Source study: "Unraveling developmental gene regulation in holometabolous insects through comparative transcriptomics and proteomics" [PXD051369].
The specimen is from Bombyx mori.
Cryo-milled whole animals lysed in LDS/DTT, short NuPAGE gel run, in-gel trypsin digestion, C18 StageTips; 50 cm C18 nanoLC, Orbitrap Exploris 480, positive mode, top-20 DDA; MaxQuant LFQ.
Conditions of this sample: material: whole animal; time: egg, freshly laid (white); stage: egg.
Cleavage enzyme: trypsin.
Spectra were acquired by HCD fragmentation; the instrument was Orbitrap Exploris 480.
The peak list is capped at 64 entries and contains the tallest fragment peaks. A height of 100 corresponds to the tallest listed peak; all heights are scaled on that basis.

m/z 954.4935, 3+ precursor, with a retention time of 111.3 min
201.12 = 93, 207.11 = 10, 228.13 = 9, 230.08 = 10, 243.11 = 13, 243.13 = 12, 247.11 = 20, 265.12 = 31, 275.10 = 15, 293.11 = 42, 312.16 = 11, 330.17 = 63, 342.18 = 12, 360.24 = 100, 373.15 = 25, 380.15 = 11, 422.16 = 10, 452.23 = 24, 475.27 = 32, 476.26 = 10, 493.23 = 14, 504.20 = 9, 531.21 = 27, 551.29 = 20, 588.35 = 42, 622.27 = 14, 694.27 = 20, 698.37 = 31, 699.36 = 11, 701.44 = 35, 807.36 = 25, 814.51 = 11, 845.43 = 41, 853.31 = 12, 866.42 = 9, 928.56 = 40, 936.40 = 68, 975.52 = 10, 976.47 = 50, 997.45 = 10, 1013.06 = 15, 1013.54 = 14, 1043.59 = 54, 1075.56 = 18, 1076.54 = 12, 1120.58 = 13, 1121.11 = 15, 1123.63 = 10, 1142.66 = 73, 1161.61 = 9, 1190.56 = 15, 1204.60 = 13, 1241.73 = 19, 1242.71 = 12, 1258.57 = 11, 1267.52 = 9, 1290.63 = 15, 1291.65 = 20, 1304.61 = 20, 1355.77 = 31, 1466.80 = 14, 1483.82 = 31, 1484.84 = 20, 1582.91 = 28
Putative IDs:
  SLEYESQGQGSIVQNVVNNLIIDK[Carboxymethyl]R (35%)
Explained peaks: 1043.59 (y8), 1142.66 (y9), 1241.73 (y10), 1355.77 (y11), 1483.82 (y12), 1582.91 (y13), 1013.06 (y18++), 201.12 (b2), 330.17 (b3), 493.23 (b4), 622.27 (b5), 1466.80 (y12-NH3), 312.16 (b3-H2O), 243.11 (int GQG), 342.18 (int VQN), 380.15 (int YES), 422.16 (int EYE)